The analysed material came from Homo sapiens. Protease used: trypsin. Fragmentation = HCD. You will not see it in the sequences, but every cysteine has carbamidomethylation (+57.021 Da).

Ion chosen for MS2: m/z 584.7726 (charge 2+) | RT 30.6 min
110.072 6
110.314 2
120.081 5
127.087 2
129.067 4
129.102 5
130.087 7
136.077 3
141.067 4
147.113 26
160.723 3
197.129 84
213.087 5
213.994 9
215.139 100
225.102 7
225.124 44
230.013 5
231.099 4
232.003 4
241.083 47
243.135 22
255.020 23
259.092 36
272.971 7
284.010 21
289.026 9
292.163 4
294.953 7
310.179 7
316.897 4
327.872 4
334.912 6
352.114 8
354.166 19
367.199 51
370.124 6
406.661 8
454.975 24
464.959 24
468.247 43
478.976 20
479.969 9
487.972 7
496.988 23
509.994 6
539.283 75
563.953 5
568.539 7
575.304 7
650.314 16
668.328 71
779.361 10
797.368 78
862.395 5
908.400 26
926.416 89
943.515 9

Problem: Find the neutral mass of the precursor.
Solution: 1167.531 Da [(m/z − 1.00728) × 2].

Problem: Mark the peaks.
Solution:
y1-H2O	129.102
y1-NH3	130.087
imm. Y	136.077
y1	147.113
a2	215.139
b2-H2O	225.124
internal-EE-CO	231.099
internal-EE-H2O	241.083
b2	243.135
internal-EE	259.092
y2	310.179
b3-H2O	354.166
y3	367.199
y4	468.247
y5	539.283
y6-H2O	650.314
y6	668.328
y7-H2O	779.361
y7	797.368
y8-H2O	908.400
y8	926.416

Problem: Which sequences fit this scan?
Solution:
1. ELEEEATGYK: 99%

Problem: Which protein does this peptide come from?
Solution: Ankyrin repeat domain-containing protein 18A (ANKRD18A, Q8IVF6), residues 699 to 708 (not unique: other genes encoding it, 1).

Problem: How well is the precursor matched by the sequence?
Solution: Error +0.9 ppm vs. calculated m/z 584.7721.